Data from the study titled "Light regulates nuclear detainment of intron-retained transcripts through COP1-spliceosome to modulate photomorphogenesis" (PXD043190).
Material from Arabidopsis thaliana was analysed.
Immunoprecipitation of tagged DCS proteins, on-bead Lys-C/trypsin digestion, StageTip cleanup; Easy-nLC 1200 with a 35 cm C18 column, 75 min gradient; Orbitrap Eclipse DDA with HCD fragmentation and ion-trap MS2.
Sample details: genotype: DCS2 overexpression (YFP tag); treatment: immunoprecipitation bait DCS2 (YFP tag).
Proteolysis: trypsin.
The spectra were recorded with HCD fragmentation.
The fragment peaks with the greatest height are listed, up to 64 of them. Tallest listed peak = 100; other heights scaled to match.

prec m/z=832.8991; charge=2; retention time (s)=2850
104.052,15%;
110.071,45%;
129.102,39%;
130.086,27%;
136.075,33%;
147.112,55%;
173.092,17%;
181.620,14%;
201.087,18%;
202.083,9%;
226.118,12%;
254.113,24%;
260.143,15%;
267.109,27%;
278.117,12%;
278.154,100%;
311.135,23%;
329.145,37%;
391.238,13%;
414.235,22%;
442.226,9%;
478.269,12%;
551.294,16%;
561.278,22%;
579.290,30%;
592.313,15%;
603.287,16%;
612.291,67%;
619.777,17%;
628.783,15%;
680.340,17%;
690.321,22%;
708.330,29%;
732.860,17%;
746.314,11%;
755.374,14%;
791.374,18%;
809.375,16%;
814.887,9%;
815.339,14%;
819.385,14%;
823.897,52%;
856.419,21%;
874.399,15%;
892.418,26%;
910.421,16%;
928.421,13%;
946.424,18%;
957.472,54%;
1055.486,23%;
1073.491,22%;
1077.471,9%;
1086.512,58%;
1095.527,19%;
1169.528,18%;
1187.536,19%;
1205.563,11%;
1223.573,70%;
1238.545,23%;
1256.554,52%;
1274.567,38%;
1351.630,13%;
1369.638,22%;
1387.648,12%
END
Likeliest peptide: EAAGIHETTYNSIMK - 0.99
Mods: none | Formula: C71H113N19O25S | Explained intensity: 87% | Backbone bonds with an ion: 12 of 14 | Measured neutral mass: 1663.784 Da
Annotation:
ion	m/z
y1 +K	147.11
y2 +M	278.15
y3 +I	391.24
y4 +S	478.27
y5 +N	592.31
y6 +Y	755.37
y7 +T	856.42
y8 +T	957.47
y9 +E	1086.51
y10 +H	1223.57
y10²⁺	612.29
y13²⁺ +AGI	732.86
b2 +EA	201.09
b4 +AG	329.15
b5 +I	442.23
b6 +H	579.29
b7 +E	708.33
b8 +T	809.38
b9 +T	910.42
b10 +Y	1073.49
b11 +N	1187.54
b12 +S	1274.57
b13 +I	1387.65
y1-H2O	129.10
y1-NH3	130.09
y2-H2O	260.14
y10-H2O	1205.56
y10-H2O²⁺	603.29
b3-H2O	254.11
b4-H2O	311.14
b6-H2O	561.28
b7-H2O	690.32
b8-H2O	791.37
b9-H2O	892.42
b10-H2O	1055.49
b11-H2O	1169.53
b12-H2O	1256.55
b12-H2O²⁺	628.78
b13-H2O	1369.64
a2	173.09
a5	414.24
a6	551.29
a7	680.34
precursor-H2O²⁺	823.90
int. NS	202.08
int. HE	267.11
M immonium	104.05
H immonium	110.07
Y immonium	136.08